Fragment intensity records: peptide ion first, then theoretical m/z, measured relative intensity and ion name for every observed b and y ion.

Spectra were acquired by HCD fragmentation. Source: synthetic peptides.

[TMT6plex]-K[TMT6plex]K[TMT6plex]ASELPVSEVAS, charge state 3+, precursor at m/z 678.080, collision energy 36
672.945 = 1.00 b6++
879.042 = 0.65 b10++
616.403 = 0.57 b5++
771.005 = 0.40 b8++
814.521 = 0.32 b9++
177.087 = 0.20 y2
721.471 = 0.16 b7++
106.050 = 0.08 y1
551.881 = 0.05 b4++
928.577 = 0.05 b11++
508.365 = 0.03 b3++
1344.882 = 0.03 b6
276.155 = 0.02 y3
472.847 = 0.02 b2++
1231.798 = 0.02 b5

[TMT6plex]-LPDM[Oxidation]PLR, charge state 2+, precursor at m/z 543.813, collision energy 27
555.334 = 1.00 b3
343.254 = 0.51 b1
175.119 = 0.43 y1
288.203 = 0.25 y2
532.291 = 0.24 y4
799.422 = 0.19 b5
744.371 = 0.15 y6
702.369 = 0.14 b4
385.256 = 0.07 y3
912.506 = 0.06 b6

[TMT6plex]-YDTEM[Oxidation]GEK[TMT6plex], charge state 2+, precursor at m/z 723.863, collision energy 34
508.260 = 1.00 b2
376.276 = 0.50 y1
393.234 = 0.34 b1
738.351 = 0.34 b4
562.340 = 0.27 y3
939.465 = 0.17 y6
709.375 = 0.16 y4
609.308 = 0.14 b3
1054.492 = 0.09 y7
1071.450 = 0.08 b7
505.318 = 0.06 y2
885.386 = 0.05 b5
838.418 = 0.03 y5
942.408 = 0.02 b6

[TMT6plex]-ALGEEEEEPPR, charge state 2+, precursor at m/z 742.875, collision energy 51
175.119 = 1.00 y1
301.207 = 0.83 b1
369.224 = 0.73 y3
600.355 = 0.42 b4
729.398 = 0.31 b5
272.172 = 0.29 y2
414.291 = 0.29 b2
471.313 = 0.27 b3
858.441 = 0.15 b6
498.267 = 0.05 y4
627.310 = 0.03 y5
987.483 = 0.03 b7
756.352 = 0.02 y6
885.395 = 0.01 y7

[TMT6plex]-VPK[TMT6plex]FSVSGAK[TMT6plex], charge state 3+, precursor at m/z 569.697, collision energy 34
689.927 = 1.00 y9++
690.435 = 0.61 y5
329.239 = 0.36 b1
591.366 = 0.16 y4
509.328 = 0.12 b5++
558.863 = 0.12 b6++
602.379 = 0.07 b7++
504.334 = 0.06 y3
376.276 = 0.05 y1
465.812 = 0.05 b4++
666.408 = 0.03 b9++
392.278 = 0.02 b3++
447.313 = 0.02 y2
630.889 = 0.02 b8++
641.400 = 0.02 y8++
924.535 = 0.02 y7

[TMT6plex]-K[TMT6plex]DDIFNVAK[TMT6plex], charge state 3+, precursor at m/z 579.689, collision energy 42
409.245 = 1.00 b3++
447.313 = 0.27 y2
596.342 = 0.21 b6++
376.276 = 0.16 y1
351.731 = 0.15 b2++
539.321 = 0.10 b5++
465.787 = 0.09 b4++
546.381 = 0.09 y3
817.482 = 0.09 b3
660.424 = 0.06 y4
807.493 = 0.05 y5
645.877 = 0.03 b7++
920.577 = 0.03 y6
1191.677 = 0.03 b6
930.566 = 0.02 b4
587.428 = 0.01 b1
702.455 = 0.01 b2

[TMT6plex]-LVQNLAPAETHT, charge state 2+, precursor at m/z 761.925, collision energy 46
684.424 = 1.00 b4
570.381 = 0.56 b3
343.254 = 0.54 b1
442.323 = 0.47 b2
797.508 = 0.27 b5
257.124 = 0.18 y2
868.545 = 0.16 b6
358.172 = 0.03 y3
655.305 = 0.02 y6

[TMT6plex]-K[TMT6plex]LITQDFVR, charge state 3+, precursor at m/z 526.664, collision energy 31
579.368 = 1.00 b6++
652.903 = 0.40 b7++
421.256 = 0.33 y3
175.119 = 0.30 y1
407.302 = 0.28 b3++
702.437 = 0.22 b8++
765.389 = 0.20 y6
350.760 = 0.18 b2++
294.218 = 0.11 b1++
457.826 = 0.07 b4++
878.473 = 0.07 y7
991.557 = 0.07 y8
521.855 = 0.06 b5++
664.341 = 0.04 y5
536.283 = 0.02 y4
587.428 = 0.02 b1
813.596 = 0.01 b3

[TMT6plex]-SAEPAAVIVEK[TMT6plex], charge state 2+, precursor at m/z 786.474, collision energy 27
517.282 = 1.00 b3
1055.666 = 0.74 y8
376.276 = 0.30 y1
855.477 = 0.26 b7
604.387 = 0.22 y3
717.471 = 0.22 y4
756.409 = 0.22 b6
505.318 = 0.20 y2
968.561 = 0.16 b8
388.239 = 0.14 b2
816.539 = 0.13 y5
1067.630 = 0.12 b9
1196.672 = 0.12 b10
317.202 = 0.11 b1
685.372 = 0.10 b5
887.576 = 0.08 y6
1184.709 = 0.08 y9
1255.746 = 0.07 y10
528.337 = 0.03 y8++
958.613 = 0.03 y7

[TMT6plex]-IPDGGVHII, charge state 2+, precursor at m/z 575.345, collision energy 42
768.445 = 1.00 b6
343.254 = 0.97 b1
669.377 = 0.66 b5
555.334 = 0.53 b3
453.256 = 0.16 b7++
382.245 = 0.08 y3
612.355 = 0.07 b4
245.186 = 0.06 y2
807.436 = 0.04 y8
905.504 = 0.04 b7
440.307 = 0.03 b2
132.102 = 0.02 y1
595.356 = 0.02 y6

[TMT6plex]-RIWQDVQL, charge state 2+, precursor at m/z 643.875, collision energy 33
464.764 = 1.00 b5++
578.327 = 0.57 b7++
514.298 = 0.20 b6++
928.520 = 0.17 b5
1027.589 = 0.10 b6
260.160 = 0.06 y2
407.250 = 0.04 b4++
386.271 = 0.03 b1
132.102 = 0.02 y1
499.355 = 0.02 b2
685.435 = 0.02 b3
813.493 = 0.02 b4
1155.647 = 0.02 b7
359.229 = 0.01 y3